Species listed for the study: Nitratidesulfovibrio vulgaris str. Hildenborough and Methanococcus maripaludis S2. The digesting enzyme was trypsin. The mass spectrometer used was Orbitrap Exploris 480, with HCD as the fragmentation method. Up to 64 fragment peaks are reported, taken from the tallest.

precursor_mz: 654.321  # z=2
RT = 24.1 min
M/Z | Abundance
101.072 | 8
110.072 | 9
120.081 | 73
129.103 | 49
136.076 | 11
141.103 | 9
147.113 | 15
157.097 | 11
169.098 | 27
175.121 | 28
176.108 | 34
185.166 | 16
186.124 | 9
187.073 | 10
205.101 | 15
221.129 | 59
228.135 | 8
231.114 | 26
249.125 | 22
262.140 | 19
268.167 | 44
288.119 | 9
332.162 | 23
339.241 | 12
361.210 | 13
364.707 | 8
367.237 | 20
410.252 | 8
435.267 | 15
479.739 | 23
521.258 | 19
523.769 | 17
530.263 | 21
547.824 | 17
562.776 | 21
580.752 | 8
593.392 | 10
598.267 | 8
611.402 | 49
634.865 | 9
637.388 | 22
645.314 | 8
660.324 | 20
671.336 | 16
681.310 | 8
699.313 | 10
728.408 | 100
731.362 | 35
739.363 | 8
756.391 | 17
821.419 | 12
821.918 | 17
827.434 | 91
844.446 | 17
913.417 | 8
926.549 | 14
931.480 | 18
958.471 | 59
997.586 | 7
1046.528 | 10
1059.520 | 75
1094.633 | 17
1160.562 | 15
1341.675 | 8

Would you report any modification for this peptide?
Yes, report oxidation on H6.

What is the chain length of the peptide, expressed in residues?
Its length is 11 residues.

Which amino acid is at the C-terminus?
Lysine, symbol K.

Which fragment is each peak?
110.072 (immonium H), 120.081 (immonium F), 129.103 (y1-18), 147.113 (y1), 221.129 (a2), 231.114 (b2-18), 249.125 (b2), 262.140 (y2), 332.162 (b3-18), 361.210 (y3), 479.739 (y8^2), 521.258 (y9-18^2), 530.263 (y9^2), 645.314 (prec-18^2), 739.363 (y6-17), 756.391 (y6), 827.434 (y7), 958.471 (y8), 1059.520 (y9), 1160.562 (y10)

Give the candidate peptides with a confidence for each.
FTTMAH[Oxidation]EIVDK
ID confidence: fairly high, 95%

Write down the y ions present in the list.
y1, y2, y3, y6, y7, y8, y9 and y10.

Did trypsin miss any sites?
No site was missed.